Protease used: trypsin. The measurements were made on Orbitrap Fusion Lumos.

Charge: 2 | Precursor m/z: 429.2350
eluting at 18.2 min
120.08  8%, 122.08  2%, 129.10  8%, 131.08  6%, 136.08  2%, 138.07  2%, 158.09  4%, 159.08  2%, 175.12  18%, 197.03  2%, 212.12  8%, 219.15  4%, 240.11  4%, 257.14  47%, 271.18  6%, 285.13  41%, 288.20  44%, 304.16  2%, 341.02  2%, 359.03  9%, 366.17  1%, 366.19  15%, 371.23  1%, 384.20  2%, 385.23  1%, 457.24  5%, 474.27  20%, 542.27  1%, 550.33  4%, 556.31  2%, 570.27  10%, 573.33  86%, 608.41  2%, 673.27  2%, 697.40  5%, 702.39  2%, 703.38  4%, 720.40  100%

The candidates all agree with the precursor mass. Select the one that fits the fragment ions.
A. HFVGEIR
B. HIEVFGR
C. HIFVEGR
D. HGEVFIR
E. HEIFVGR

Choose A, HFVGEIR. Matched ions (b and y): 8 for A, 3 for B, 3 for C, 4 for D and 2 for E.

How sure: near certain, 99%
Explained peaks:
- 175.12: y1
- 288.20: y2
- 474.27: y4
- 573.33: y5
- 720.40: y6
- 285.13: b2
- 384.20: b3
- 570.27: b5
- 158.09: y1-NH3
- 271.18: y2-NH3
- 457.24: y4-NH3
- 556.31: y5-NH3
- 702.39: y6-H2O
- 703.38: y6-NH3
- 366.19: b3-H2O
- 257.14: a2
- 542.27: a5
- 304.16: internal-FVG
- 120.08: Imm-F